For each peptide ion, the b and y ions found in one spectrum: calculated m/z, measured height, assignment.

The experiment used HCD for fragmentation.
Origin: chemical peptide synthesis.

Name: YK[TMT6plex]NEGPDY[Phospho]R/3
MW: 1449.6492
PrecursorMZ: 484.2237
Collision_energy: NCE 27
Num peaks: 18
175.119 8 y1
261.168 3 b2++
315.618 48 y4++
318.189 23 b3++
344.129 25 y5++
382.711 20 b4++
411.221 7 b5++
418.149 26 y2
465.671 9 y7++
521.328 66 b2
533.176 14 y3
630.228 53 y4
635.371 15 b3
644.300 12 y8++
687.250 100 y5
764.414 8 b4
821.435 8 b5
930.335 4 y7

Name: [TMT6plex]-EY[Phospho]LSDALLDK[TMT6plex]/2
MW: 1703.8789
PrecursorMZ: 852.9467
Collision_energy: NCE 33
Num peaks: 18
359.213 19 b1
376.276 100 y1
491.303 23 y2
602.242 11 b2
604.387 19 y3
715.327 11 b3
717.471 10 y4
788.508 43 y5
802.359 5 b4
903.535 6 y6
917.385 45 b5
988.423 10 b6
990.567 9 y7
1101.507 11 b7
1103.651 5 y8
1214.591 8 b8
1329.618 25 b9
1346.681 4 y9

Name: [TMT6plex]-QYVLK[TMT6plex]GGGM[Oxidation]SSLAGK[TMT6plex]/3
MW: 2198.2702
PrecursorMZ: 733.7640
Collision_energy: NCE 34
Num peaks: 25
358.229 17 b1
376.276 15 y1
433.297 15 y2
504.334 16 y3
521.292 14 b2
545.855 13 b5++
574.366 4 b6++
602.876 6 b7++
617.418 7 y4
620.361 10 b3
631.387 5 b8++
704.450 10 y5
704.905 5 b9++
733.445 100 b4
733.924 24 y11++
748.421 3 b10++
790.466 5 y12++
791.482 7 y6
791.937 5 b11++
840.000 3 y13++
848.479 3 b12++
883.997 3 b13++
912.508 1 b14++
921.532 5 y14++
1109.582 2 y10

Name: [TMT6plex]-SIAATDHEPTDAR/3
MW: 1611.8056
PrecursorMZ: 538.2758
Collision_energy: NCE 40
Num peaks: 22
175.119 17 y1
181.095 2 y3++
246.156 100 y2
280.145 3 y5++
317.202 13 b1
361.183 4 y3
413.196 2 y7++
430.286 20 b2
462.231 4 y4
463.251 17 b7++
501.323 35 b3
527.772 6 b8++
559.283 72 y5
572.361 26 b4
673.408 11 b5
684.336 1 b11++
688.326 15 y6
788.435 98 b6
825.385 6 y7
925.494 2 b7
940.412 2 y8
1041.460 1 y9